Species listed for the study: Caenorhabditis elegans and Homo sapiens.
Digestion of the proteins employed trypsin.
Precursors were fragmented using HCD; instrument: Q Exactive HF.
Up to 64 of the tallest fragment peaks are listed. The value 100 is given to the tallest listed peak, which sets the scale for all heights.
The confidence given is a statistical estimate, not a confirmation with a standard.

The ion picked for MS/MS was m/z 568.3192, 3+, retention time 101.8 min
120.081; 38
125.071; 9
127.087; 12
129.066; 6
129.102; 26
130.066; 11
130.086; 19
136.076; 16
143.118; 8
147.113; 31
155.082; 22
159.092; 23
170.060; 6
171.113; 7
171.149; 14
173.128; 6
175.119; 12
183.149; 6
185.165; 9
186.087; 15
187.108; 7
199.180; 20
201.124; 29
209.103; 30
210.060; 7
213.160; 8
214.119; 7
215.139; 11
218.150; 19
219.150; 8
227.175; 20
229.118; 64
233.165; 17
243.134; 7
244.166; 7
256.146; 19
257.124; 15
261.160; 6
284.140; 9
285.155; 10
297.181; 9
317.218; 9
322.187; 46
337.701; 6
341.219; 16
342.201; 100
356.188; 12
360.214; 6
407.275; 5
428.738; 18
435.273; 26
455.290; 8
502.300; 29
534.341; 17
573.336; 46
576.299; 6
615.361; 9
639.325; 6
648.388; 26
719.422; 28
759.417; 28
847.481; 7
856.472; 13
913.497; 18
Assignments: GP-CO internal at 127.087; AG internal at 129.066; y1-H2O at 129.102; y1-NH3 at 130.086; VA-CO internal at 143.118; y1 at 147.113; GP internal at 155.082; imm W at 159.092; VA internal at 171.113; IV-CO internal at 185.165; NA internal at 186.087; LI-CO internal at 199.180; y2-NH3 at 201.124; b2 at 209.103; IV internal at 213.160; VN internal at 214.119; y2 at 218.150; LI internal at 227.175; PW-CO internal at 256.146; NAA internal at 257.124; PW internal at 284.140; VNA internal at 285.155; y3 at 317.218; b3 at 322.187; b7^2 at 360.214; a4 at 407.275; y8^2 at 428.738; b4 at 435.273; y5 at 502.300; b5 at 534.341; y6 at 573.336; PWAGQV internal at 639.325; b6 at 648.388; b7 at 719.422; y7 at 759.417; b9 at 847.481; y8 at 856.472; y9 at 913.497
Candidate: AHLIVNAAGPWAGQVAK (confidence 99%)
Modifications: none
Molecular formula: C78H123N23O20
Cleavages seen: 14 of 16
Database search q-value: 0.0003
Protein: FAD-dependent oxidoreductase domain-containing protein 1 (CELE_M04B2.4, Q21504)
Location: 325-341
Protein's organism: Caenorhabditis elegans
Precursor neutral mass: 1701.936 Da
Residues the ladder does not order: A1-H2, G13-Q14